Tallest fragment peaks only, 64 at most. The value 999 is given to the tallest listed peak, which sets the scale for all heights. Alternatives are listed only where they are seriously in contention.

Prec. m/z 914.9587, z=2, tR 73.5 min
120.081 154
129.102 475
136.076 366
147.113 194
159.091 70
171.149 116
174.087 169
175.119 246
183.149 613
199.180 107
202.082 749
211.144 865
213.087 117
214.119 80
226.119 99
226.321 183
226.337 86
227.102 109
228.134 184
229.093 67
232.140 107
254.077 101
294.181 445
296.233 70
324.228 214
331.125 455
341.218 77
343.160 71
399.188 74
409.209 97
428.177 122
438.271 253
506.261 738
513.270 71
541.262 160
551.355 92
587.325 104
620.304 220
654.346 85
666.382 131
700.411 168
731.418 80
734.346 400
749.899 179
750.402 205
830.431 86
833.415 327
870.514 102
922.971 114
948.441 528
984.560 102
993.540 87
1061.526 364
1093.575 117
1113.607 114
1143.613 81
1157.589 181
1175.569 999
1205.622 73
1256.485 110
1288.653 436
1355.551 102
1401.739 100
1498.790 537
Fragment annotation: 147.113: y1+ +K, 294.181: y2+ +F, 409.209: y3+ +D, 506.261: y4+ +P, 620.304: y5+ +N, 734.346: y6+ +N, 833.415: y7+ +V, 948.441: y8+ +D, 1061.526: y9+ +L, 1175.569: y10+ +N, 1288.653: y11+ +I, 1401.739: y12+ +L, 1498.790: y13+ +P, 749.899: y13++, 202.082: b2+ +NS, 331.125: b3+ +E, 428.177: b4+ +P, 541.262: b5+ +L, 654.346: b6+ +I, 129.102: y1-H2O+, 174.087: a2+, 513.270: a5+, 183.149: int PL-CO, 211.144: int PL, 213.087: int PD, 214.119: int VN, 227.102: int EP, 228.134: int IN, 229.093: int NN, 324.228: int PLI, 341.218: int LIN, 343.160: int NLD, 438.271: int PLIN, 551.355: int PLINL, 666.382: int PLINLD, 120.081: imm F, 750.402: y13++ iso1
Ranked matches:
1. NSEPLINLDVNNPDFK | secure, 99%
Calculated monoisotopic mass: 1827.9003 Da
Precursor error: +1.4 ppm
Matched intensity: 77%
Cleavages seen: 14 of 15
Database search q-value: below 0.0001
Residues the ladder does not order: N1-S2
Likely interfering peptide: VVNDDC[Carbamidomethyl]THEADVYIENGIIQQVGR, 3+, precursor 915.44. Ions: 175.119: y1+, 232.140: y2+, 587.325: y5+, 700.411: y6+, 870.514: y8+, 984.560: y9+, 1113.607: y10+, 1256.485: b11+, 1355.551: b12+

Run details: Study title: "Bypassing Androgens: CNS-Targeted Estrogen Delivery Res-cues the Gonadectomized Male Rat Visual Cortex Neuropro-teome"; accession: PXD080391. Sample species: Rattus norvegicus. Conditions of this sample: strain: Brown Norway; material: visual cortex; treatment: orchiectomy. Protease for the digest: trypsin. The mass spectrometer used for acquisition was Orbitrap Exploris 480.